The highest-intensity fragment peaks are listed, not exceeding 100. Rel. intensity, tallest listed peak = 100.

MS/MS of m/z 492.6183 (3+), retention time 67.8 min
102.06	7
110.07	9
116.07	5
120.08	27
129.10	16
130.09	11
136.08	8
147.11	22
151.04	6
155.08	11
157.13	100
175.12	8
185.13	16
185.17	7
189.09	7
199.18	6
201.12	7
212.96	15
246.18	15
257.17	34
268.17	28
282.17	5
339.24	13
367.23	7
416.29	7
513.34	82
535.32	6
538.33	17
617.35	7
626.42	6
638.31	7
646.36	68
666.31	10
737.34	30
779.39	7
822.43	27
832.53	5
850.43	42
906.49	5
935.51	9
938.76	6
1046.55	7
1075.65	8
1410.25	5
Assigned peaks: -
Likeliest peptide: not identified
Observed mass: 1474.833 Da

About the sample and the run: Organism(s): Bos taurus. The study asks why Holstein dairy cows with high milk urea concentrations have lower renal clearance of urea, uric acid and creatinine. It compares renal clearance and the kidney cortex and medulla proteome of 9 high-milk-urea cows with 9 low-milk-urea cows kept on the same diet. Experimental condition: strain: German Holstein; material: kidney cortex and medulla; medium: total mixed ration, 15% crude protein. Enzyme: trypsin. Analysis was carried out on Q Exactive HF.